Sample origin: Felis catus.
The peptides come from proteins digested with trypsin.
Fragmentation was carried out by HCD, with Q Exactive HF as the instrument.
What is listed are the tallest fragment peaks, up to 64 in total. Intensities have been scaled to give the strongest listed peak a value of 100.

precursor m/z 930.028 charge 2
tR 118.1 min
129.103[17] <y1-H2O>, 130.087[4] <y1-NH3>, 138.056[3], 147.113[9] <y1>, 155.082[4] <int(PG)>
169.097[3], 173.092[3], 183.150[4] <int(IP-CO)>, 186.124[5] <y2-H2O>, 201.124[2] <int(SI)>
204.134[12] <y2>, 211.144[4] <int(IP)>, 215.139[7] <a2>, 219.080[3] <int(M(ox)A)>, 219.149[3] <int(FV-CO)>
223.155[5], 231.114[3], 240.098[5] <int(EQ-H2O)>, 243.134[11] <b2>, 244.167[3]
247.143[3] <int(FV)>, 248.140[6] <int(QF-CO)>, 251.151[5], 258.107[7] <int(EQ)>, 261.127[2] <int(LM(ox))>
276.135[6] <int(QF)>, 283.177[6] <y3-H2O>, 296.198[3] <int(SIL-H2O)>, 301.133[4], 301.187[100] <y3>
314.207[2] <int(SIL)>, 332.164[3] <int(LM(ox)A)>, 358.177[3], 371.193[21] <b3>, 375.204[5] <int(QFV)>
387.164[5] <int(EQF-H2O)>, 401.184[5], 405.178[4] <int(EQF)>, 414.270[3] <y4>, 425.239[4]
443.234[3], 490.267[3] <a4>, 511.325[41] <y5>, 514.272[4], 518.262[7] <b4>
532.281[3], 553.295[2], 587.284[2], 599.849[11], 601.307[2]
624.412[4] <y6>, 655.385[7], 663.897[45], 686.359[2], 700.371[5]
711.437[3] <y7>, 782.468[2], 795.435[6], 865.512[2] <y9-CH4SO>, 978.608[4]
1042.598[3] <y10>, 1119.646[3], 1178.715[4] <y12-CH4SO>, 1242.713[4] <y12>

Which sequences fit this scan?
LEQFVSILM(ox)ASIPLPGK
How sure: firm